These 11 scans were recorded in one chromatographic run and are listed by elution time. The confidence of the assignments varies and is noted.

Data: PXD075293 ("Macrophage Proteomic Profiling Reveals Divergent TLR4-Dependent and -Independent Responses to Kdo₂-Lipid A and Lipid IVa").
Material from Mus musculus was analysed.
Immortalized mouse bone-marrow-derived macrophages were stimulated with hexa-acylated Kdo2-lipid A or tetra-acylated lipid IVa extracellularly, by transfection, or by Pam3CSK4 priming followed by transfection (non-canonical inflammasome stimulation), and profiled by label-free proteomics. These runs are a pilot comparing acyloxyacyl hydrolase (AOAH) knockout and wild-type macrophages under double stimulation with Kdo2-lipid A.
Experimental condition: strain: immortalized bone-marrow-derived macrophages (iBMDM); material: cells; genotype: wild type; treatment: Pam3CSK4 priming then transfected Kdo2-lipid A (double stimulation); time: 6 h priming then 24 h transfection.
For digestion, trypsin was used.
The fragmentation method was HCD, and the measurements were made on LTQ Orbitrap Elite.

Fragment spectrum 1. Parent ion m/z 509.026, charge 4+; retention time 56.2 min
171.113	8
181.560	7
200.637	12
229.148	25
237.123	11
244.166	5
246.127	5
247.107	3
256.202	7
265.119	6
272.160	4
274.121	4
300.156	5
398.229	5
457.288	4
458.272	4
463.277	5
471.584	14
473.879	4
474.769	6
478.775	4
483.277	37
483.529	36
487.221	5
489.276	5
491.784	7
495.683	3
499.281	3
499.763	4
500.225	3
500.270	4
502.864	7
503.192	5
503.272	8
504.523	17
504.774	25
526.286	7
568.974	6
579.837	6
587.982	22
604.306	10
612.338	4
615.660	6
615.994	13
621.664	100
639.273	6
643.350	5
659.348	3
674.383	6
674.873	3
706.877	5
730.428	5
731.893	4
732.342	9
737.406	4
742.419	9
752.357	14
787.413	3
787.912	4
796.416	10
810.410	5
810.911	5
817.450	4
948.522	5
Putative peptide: GITGIEDKEAWHGK[Carbamidomethyl]PLPK
Confidence: long shot, 10%
Could also be: GITGIEDK[Carbamidomethyl]EAWHGKPLPK - long shot, 10%; GITGIEDKEAWH[Carbamidomethyl]GKPLPK - long shot, 10%; GITGIEDKE[Carbamidomethyl]AWHGKPLPK - long shot, 5%
The peaks do not settle the modification site.
Assignments for the leading candidate: b_2 171.113, y_2 244.166, b_3 272.160, int. GIE 300.156, prec-18^4+ 504.523, prec-17^4+ 504.774, y_14^3+ 568.974, y_15^3+ 587.982, y_16^3+ 621.664, y_11^2+ 674.383, y_12^2+ 731.893, y_13-18^2+ 787.413, y_13-18^2+ isotope 787.912, y_13^2+ 796.416

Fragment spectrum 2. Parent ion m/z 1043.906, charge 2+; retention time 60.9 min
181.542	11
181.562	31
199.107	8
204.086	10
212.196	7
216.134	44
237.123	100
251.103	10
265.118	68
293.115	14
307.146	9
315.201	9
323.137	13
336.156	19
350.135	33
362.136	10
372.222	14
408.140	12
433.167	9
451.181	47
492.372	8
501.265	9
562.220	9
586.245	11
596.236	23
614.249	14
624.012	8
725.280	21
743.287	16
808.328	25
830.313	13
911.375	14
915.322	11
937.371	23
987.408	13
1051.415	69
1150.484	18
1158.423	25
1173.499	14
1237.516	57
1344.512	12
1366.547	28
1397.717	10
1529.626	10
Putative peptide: TYADYESVNEC[Carbamidomethyl]M[Dioxidation]EGVC[Carbamidomethyl]K
Confidence: very likely, 85%
Could also be: n/a
Species: Mus musculus
Assignments: a_2 237.123, b_2 265.118, int. YE 293.115, y_2 307.146, b_3 336.156, int. YAD 350.135, int. DYE 408.140, b_4-18 433.167, b_4 451.181, b_5-18 596.236, b_5 614.249, b_6-18 725.280, b_6 743.287, b_7 830.313, b_8-18 911.375, y_7 915.322, y_9 1158.423, y_11 1344.512

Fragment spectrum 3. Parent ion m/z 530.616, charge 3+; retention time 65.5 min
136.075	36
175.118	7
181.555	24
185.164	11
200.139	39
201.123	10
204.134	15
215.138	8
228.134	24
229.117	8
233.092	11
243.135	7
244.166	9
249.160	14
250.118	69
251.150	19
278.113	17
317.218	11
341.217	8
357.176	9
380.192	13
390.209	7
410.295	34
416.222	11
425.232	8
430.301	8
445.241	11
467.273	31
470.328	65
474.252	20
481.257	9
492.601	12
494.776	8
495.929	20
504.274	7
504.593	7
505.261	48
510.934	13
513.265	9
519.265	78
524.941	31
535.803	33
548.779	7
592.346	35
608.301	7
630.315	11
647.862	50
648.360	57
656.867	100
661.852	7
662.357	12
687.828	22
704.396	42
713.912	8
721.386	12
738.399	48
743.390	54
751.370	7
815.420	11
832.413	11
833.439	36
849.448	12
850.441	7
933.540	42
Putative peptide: unidentified

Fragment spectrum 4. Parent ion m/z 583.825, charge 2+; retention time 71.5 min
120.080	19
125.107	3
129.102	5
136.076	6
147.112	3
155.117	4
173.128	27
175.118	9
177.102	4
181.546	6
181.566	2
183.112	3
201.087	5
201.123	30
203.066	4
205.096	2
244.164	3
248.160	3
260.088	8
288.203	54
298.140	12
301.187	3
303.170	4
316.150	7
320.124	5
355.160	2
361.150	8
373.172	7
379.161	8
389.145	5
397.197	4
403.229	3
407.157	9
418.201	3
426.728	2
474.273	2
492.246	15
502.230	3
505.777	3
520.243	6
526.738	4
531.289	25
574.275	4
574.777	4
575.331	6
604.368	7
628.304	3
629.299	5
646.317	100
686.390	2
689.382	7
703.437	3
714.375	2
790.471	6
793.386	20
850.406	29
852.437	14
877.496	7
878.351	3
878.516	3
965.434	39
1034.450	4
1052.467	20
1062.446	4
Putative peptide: AAFSSVGSVITK
Confidence: very likely, 85%
Could also be: n/a
Species: Mus musculus
Assignments: immonium F 120.080, y_1-18 129.102, y_1 147.112, y_2 248.160, y_6 604.368, y_7 703.437, y_8 790.471, y_9 877.496

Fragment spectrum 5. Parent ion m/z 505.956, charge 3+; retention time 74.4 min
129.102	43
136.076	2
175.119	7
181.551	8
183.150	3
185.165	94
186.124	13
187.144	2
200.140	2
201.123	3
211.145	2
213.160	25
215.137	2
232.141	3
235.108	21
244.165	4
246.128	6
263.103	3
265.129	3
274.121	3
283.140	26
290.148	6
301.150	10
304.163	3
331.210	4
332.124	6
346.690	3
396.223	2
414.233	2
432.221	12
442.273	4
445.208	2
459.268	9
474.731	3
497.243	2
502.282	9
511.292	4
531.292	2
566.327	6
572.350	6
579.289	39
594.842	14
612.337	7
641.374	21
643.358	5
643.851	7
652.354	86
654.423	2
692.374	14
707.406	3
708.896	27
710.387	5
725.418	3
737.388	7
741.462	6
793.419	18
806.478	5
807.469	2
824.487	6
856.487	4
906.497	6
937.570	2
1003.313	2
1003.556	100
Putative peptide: TKDGLIPVIFQER
Confidence: toss-up, 40%
Could also be: TKDGLIVPIFQER - long shot, 35%
The peaks leave doubt about the order of one residue pair.
Assignments for the leading candidate: y_1 175.119, y_4^2+ 290.148, y_2 304.163, y_5^2+ 346.690, y_6^2+ 396.223, y_3 432.221, y_4 579.289, y_11^2+ 643.851, y_5 692.374, b_7-18 707.406, b_7 725.418, b_8-18 806.478, b_8-17 807.469, b_8 824.487, b_9 937.570

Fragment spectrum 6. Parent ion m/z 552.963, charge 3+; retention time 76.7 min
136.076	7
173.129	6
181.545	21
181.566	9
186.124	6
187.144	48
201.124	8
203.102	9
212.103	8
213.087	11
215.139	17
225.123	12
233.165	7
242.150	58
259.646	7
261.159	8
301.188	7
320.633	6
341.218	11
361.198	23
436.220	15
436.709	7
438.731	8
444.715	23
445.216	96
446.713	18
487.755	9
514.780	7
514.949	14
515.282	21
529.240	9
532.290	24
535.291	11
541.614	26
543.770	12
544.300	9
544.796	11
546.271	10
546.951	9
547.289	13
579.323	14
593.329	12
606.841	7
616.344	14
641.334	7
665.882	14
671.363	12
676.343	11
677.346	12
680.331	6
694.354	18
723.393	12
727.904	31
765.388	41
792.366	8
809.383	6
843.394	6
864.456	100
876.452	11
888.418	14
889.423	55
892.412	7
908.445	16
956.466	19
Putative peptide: NPDVGLK[Carbamidomethyl]PVWYSPK
Confidence: long shot, 35%
Could also be: NPDVGLKPVWYSPK[Carbamidomethyl] - long shot, 5%
The peaks do not settle the modification site.
Assignments for the leading candidate: immonium Y 136.076, b_2 212.103, y_7^2+ 438.731, y_13^3+ 514.949, y_13^3+ isotope 515.282, prec-18^3+ 546.951, prec-17^3+ 547.289, y_9-17^2+ 579.323, y_10^2+ 616.344, y_11^2+ 665.882, y_5 680.331, y_12^2+ 723.393, y_7 876.452

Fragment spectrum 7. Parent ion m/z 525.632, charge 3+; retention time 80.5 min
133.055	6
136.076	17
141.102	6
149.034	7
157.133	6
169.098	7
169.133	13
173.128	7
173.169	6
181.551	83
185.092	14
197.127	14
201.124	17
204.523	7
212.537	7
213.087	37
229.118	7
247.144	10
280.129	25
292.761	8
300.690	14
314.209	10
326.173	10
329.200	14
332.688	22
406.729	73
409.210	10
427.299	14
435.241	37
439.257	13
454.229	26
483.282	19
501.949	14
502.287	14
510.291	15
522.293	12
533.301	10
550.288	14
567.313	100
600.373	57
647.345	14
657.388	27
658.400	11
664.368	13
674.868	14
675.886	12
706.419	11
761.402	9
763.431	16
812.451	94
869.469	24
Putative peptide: [Carbamidomethyl]-APLDIPVPDPVKEK
Confidence: long shot, 35%
Could also be: APLD[Carbamidomethyl]IPVPDPVKEK - long shot, 30%
The peaks do not settle the modification site.
Assignments for the leading candidate: y_5^2+ 300.690, int. PLD 326.173, y_7^2+ 406.729, int. PVPD 409.210, int. PLDI 439.257, b_4 454.229, b_5 567.313, y_5 600.373, b_6 664.368, b_7 763.431, y_7 812.451

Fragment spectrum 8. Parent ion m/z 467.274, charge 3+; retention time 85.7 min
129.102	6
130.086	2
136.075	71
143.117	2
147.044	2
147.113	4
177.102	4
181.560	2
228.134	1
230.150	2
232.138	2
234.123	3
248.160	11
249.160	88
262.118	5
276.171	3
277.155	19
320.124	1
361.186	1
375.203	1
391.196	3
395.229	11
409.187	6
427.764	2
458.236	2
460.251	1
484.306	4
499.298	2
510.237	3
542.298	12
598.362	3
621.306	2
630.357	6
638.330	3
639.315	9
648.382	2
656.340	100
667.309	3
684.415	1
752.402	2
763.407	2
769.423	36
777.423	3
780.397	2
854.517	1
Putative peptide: GFDILGIK[Carbamidomethyl]PVQR
Confidence: toss-up, 40%
Could also be: n/a
Assignments: a_2 177.102, b_3 320.124, y_7^2+ 427.764, y_8^2+ 484.306, y_4 499.298, y_10^2+ 598.362, y_5 684.415, y_7 854.517

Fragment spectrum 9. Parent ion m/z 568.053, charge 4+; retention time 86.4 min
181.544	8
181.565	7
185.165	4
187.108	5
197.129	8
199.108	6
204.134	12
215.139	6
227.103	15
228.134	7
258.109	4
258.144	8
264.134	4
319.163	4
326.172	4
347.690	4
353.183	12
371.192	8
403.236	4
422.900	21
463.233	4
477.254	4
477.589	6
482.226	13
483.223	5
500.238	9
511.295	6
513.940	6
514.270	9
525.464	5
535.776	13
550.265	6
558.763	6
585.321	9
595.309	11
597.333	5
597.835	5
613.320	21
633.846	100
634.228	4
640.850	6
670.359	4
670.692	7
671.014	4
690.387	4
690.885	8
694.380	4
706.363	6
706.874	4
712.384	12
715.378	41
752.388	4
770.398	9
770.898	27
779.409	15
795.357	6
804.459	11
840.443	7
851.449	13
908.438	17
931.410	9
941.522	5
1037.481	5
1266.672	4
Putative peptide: ELQELVQYPVEHPDKFLK[Carbamidomethyl]
Confidence: toss-up, 60%
Could also be: ELQELVQYPVEHPDK[Carbamidomethyl]FLK - long shot, 10%
The peaks do not settle the modification site.
Assignments for the leading candidate: y_1-17 187.108, int. PV 197.129, y_1 204.134, a_2 215.139, int. VQ 228.134, int. QE 258.109, int. PVE 326.172, b_3-18 353.183, b_3 371.192, y_10^3+ 422.900, int. PVEH 463.233, y_11^3+ 477.254, y_11^3+ isotope 477.589, b_4-18 482.226, b_4 500.238, y_9^2+ 585.321, b_5-18 595.309, b_5 613.320, y_10^2+ 633.846, y_5-17 690.387, b_6-18 694.380, y_11-18^2+ 706.363, y_11-17^2+ 706.874, b_6 712.384, y_11^2+ 715.378, y_12-18^2+ 770.398, y_12-17^2+ 770.898, y_12^2+ 779.409, y_6 804.459, b_7 840.443, y_7 941.522, y_10 1266.672

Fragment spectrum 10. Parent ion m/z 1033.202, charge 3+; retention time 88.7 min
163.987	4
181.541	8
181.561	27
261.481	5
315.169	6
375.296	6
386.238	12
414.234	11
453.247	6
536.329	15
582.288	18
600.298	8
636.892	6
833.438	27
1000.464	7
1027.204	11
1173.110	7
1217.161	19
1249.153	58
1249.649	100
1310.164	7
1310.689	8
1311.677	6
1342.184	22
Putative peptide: SGLGVGEP[Oxidation]GPLGGSAAGESQMGLPPPPAALRPR with an M+1 precursor
Confidence: long shot, 35%
Could also be: SGLGVGEPGPLGGSAAGESQM[Oxidation]GLPPPPAALRPR with an M+1 precursor - long shot, 20%
The peaks do not settle the modification site.
Assignments for the leading candidate: b_4 315.169, a_5 386.238, b_5 414.234, b_6-18 453.247, y_10^2+ 536.329, b_7-18 582.288, b_7 600.298, prec-17^3+ 1027.204, y_26^2+ 1249.153, y_26^2+ isotope 1249.649, y_28^2+ 1342.184

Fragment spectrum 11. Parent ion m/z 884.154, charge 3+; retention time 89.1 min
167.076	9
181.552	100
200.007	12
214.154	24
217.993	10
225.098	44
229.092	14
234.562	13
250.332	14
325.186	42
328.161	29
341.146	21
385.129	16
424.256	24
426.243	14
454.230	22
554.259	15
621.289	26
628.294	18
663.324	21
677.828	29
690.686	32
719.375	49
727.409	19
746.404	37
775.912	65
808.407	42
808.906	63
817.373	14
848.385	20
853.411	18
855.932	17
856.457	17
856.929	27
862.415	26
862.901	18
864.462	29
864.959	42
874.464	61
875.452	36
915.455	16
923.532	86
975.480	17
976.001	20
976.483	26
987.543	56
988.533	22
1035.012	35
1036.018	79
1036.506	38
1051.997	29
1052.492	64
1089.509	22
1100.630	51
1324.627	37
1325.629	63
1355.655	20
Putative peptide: APLK[Carbamidomethyl]PYPVPTSDNILIQEQTQLK
Confidence: long shot, 20%
Could also be: [Carbamidomethyl]-APLKPYPVPTSDNILIQEQTQLK - long shot, 10%
The peaks do not settle the modification site.
Assignments for the leading candidate: int. PTSDNI 628.294, b_13^2+ 719.375, b_6 727.409, y_6 746.404, b_14^2+ 775.912, y_7-18 856.457, y_15^2+ 864.462, y_15^2+ isotope 864.959, y_7 874.464, b_8 923.532, y_8 987.543, y_9 1100.630